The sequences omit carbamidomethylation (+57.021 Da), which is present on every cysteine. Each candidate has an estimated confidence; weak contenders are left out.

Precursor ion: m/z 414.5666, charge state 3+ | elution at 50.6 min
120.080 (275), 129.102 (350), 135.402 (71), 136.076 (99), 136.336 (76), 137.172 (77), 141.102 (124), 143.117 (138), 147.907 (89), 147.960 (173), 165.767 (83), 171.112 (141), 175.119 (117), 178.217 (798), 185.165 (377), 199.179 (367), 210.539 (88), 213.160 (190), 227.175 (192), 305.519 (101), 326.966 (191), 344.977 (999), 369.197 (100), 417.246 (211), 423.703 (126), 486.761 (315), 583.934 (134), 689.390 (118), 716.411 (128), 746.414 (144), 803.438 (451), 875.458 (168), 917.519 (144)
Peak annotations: y1 +R at 175.119, y5 at 746.414, y6 +E at 875.458, y7 2+ +P at 486.761, b2 +GL at 171.112, a2 at 143.117
Candidate: GLVPEDK[GG]TLR
ID confidence: very likely
Modified residues: a diglycine remnant of ubiquitin on K7
Monoisotopic mass: 1240.6775 Da
Share of listed intensity explained: 14%
Bonds covered: 5 of 9
Species: Homo sapiens
Observed mass: 1240.678 Da

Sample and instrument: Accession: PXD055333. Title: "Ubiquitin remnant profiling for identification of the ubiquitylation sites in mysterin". The origin of the sample is Homo sapiens. The sample: strain: HEK293T; material: cells; extract: K-ε-GG ubiquitin remnant peptide enrichment. The digest was prepared with trypsin. Spectra from Orbitrap Fusion Lumos, fragmentation method HCD.